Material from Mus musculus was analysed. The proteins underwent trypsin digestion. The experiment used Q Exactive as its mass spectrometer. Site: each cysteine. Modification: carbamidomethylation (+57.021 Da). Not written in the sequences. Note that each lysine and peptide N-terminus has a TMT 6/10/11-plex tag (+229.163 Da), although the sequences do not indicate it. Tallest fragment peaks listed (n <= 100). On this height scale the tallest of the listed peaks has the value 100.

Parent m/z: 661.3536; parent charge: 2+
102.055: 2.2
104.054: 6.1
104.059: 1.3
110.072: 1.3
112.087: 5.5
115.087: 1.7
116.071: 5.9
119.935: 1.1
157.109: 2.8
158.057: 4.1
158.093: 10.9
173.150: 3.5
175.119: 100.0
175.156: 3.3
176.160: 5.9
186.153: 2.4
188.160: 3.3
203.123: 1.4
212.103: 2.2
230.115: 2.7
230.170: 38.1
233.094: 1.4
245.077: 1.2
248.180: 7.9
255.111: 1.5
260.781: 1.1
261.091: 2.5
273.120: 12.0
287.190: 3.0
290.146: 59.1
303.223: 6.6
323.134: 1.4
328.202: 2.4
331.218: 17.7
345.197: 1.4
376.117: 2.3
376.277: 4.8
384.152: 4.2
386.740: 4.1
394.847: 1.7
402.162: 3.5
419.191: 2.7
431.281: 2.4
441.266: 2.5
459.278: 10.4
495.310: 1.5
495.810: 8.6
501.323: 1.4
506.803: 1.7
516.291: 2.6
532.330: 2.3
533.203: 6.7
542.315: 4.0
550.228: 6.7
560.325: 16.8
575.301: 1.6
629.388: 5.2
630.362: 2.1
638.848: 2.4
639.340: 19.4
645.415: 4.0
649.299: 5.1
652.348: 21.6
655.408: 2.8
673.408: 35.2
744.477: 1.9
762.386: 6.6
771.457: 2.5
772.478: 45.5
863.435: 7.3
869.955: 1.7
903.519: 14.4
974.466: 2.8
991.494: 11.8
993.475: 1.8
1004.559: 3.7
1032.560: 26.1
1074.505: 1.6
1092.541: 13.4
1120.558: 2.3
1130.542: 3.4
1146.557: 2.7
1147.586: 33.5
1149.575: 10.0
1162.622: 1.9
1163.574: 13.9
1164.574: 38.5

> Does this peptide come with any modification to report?
None.

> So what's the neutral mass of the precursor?
Using (m/z − 1.00728) × 2, the mass is 1320.693 Da.

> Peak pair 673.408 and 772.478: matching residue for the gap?
With a residue mass of 99.068, valine (V) matches the gap of 99.070.

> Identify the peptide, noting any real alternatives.
TQTLVMEDR
Conf.: very high
Other contenders: n/a

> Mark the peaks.
102.055 immonium E, 104.054 immonium M, 112.087 immonium R-NH3, 157.109 y1-H2O, 158.093 y1-NH3, 175.119 y1, 212.103 internal QT-H2O, 230.115 internal QT, 230.170 tag ion, 233.094 internal ME-CO, 245.077 internal ED, 261.091 internal ME, 273.120 y2-NH3, 290.146 y2, 303.223 a1, 331.218 b1, 376.117 internal MED, 402.162 y3-NH3, 419.191 y3, 431.281 a2, 441.266 b2-H2O, 459.278 b2, 532.330 a3, 533.203 y4-NH3, 542.315 b3-H2O, 550.228 y4, 560.325 b3, 645.415 a4, 649.299 y5, 652.348 parent-H2O 2+, 673.408 b4, 762.386 y6, 772.478 b5, 863.435 y7, 903.519 b6, 974.466 y8-NH3, 991.494 y8, 1032.560 b7, 1147.586 b8